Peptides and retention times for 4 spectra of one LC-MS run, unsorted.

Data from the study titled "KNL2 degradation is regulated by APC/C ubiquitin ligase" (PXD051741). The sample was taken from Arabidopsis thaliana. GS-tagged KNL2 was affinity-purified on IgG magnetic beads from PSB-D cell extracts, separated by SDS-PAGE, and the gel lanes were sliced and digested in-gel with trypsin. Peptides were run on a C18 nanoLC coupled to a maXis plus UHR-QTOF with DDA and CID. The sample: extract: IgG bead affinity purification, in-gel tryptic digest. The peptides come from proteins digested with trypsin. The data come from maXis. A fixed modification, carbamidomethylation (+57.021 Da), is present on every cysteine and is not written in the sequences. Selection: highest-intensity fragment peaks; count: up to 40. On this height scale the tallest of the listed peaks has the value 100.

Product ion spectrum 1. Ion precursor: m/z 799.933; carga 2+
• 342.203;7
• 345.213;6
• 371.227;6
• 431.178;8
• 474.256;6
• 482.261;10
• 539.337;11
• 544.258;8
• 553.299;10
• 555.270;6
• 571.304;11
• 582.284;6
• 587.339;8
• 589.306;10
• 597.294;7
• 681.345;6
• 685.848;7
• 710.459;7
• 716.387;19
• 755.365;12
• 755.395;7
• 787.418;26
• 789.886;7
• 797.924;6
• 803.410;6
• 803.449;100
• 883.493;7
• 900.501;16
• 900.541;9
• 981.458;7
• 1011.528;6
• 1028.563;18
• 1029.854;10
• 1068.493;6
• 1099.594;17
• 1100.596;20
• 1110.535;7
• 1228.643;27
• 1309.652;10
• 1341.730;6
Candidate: ASVLEAQLAELETPK, probability 99%
Marked peaks:
ion	m/z
int VLE	342.203
y3	345.213
b4	371.227
y4	474.256
b5-H2O	482.261
b6-H2O	553.299
b6	571.304
y5	587.339
b7-H2O	681.345
y6	716.387
y7	787.418
b9	883.493
y8	900.501
y9-NH3	1011.528
y9	1028.563
y10	1099.594
y10 isotope	1100.596
y11	1228.643
y12	1341.730
Eluted at 53.7 min

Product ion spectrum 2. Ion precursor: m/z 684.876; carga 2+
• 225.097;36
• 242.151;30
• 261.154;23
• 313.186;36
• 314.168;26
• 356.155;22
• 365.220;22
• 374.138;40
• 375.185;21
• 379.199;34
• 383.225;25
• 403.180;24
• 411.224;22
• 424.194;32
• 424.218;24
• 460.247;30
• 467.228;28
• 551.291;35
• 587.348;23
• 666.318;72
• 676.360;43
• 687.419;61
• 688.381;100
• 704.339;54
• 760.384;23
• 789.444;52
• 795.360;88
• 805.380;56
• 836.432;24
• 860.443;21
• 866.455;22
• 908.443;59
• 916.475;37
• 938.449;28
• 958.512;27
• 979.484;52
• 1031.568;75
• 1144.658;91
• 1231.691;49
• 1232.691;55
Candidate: HSLEILSELATR, probability 99%
Marked peaks:
ion	m/z
b2	225.097
int ELA	314.168
b4	467.228
y6	676.360
y7	789.444
y9	1031.568
y10	1144.658
y11	1231.691
y11 isotope	1232.691
Likely co-fragmented peptide: EDFALEDGATFR, charge 2, m/z 685.81; its peaks: y5 551.291, y6 666.318, y7 795.360, y8 908.443, y9 979.484
Eluted at 44.9 min

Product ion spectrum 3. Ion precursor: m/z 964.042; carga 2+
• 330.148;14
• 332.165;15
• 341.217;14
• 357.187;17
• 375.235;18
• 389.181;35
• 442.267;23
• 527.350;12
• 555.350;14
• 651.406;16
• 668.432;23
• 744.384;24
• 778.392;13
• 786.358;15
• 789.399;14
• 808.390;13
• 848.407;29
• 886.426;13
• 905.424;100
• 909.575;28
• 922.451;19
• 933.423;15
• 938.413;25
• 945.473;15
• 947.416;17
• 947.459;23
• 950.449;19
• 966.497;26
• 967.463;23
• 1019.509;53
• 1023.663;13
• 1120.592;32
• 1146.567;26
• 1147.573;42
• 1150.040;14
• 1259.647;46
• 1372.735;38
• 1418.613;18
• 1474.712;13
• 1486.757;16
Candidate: LLNTLLLQLGCNQATVR, probability 99%
Marked peaks:
ion	m/z
b3	341.217
y3	375.235
b4	442.267
b5	555.350
b6-NH3	651.406
b6	668.432
y7	848.407
y8	905.424
b8	909.575
y10	1146.567
y11	1259.647
y12	1372.735
Eluted at 60.3 min

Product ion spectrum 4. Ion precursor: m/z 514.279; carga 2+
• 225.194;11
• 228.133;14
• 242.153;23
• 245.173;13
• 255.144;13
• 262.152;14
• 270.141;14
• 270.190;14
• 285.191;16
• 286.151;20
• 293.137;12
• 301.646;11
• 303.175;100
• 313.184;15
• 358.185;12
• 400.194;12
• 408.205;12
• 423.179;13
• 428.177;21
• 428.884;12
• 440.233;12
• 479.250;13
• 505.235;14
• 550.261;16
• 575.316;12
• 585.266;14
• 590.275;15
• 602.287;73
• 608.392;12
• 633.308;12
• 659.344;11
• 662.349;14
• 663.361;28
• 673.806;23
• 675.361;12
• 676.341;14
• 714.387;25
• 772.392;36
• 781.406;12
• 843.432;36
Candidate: ALAGLPSDQR, probability 99%
Marked peaks:
ion	m/z
a4	285.191
y2-NH3	286.151
y5-NH3++	293.137
y5++	301.646
y2	303.175
b4	313.184
y6++	358.185
y3-H2O	400.194
int PSDQ	428.177
y4	505.235
y5-NH3	585.266
y5	602.287
y7	772.392
y8	843.432
Eluted at 26.8 min